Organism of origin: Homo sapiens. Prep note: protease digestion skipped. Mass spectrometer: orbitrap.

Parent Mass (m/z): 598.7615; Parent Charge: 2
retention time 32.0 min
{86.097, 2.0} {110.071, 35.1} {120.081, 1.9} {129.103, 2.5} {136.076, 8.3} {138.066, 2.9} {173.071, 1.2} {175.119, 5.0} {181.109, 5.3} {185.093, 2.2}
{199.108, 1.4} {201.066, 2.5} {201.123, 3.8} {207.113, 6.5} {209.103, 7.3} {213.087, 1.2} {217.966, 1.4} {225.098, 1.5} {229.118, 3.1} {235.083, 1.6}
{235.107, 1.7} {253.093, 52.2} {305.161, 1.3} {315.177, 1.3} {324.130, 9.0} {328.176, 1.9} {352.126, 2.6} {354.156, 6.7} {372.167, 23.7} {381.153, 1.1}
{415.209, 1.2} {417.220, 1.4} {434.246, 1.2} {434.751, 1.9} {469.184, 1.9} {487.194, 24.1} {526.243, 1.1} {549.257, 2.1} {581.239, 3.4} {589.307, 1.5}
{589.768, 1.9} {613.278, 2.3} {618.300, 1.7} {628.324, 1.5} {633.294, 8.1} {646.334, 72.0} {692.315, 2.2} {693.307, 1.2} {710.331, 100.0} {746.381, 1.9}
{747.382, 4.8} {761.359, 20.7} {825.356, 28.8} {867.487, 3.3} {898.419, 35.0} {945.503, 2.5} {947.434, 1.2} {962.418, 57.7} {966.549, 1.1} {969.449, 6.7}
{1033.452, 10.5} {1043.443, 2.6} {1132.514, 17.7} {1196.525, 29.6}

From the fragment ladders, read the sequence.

Neutral mass 1195.508 Da (precursor m/z 598.7615, 2+).

For the y series, read from the C-terminus and start from water plus a proton (19.018):
y1 175.119: +156.101 = R
y ion 526.243: +351.124 = a gap, not read here
y ion 613.278: +87.035 = S
y ion 710.331: +97.053 = P
y ion 825.356: +115.025 = D
y ion 962.418: +137.062 = H
y ion 1033.452: +71.034 = A
From: last y ion; to: whole peptide (MH+); difference: 163.06 = Y

b series (read from the N-terminus; start 1.007, a proton):
b2 235.107: +234.100 = a gap that fits A + Y, or F + S, or H + P (order open)
b3 372.167: +137.060 = H
b4 487.194: +115.027 = D

The steps fix YAHDPS(351.124 Da)R, where a mass stands for residues that they leave open.

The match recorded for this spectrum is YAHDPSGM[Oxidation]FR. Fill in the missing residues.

GM[Oxidation]F weighs 351.125, for the gap of 351.124.
Total: 1195.508 Da calculated, 1195.508 Da from the precursor.

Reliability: 99%
Ions assigned: y6 710.331 | y6-CH4SO 646.334 | y8 962.418 | internal-HD 253.093 | immonium H 110.071 | y8-CH4SO 898.419 | y7 825.356 | b4 487.194 | b3 372.167 | y7-CH4SO 761.359 | y9 1033.452 | internal-AHD 324.130 | immonium Y 136.076 | internal-AH 209.103 | b3-H2O 354.156 | y9-CH4SO 969.449 | a2 207.113 | internal-AH-CO 181.109 | y1 175.119 | y5 613.278 | internal-PS 185.093 | y6-H2O 692.315 | immonium F 120.081 | b4-H2O 469.184 | b2 235.107 | internal-HD-CO 225.098 | y2-NH3 305.161 | y6-NH3 693.307 | internal-DP 213.087 | y4 526.243